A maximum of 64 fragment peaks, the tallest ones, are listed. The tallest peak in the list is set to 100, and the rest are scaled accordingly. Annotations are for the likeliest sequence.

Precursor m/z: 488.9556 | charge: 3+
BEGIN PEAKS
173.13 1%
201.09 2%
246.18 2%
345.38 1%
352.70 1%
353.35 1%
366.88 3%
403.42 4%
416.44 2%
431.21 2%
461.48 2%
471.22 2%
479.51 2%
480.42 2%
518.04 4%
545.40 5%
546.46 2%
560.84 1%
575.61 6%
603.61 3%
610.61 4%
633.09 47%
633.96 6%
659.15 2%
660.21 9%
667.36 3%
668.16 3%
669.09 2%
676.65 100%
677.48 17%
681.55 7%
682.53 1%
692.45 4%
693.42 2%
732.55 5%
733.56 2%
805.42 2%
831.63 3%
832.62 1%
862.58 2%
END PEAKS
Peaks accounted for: 246.18 = y2; 461.48 = y7(2+); 518.04 = y8(2+); 575.61 = y9(2+); 610.61 = b10(2+); 633.09 = y10(2+); 660.21 = b11(2+); 667.36 = y11-H2O(2+); 676.65 = y11(2+)
Best hit: ISDDIIRH(+57.02)IVVK (confidence 0.70)

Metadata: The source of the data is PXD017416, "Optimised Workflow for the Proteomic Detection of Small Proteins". The sample was sourced from Bacillus subtilis subsp. subtilis str. 168. Protein cleavage by trypsin. Spectra were acquired by CID fragmentation. Fragment m/z values are accurate only to about 0.5.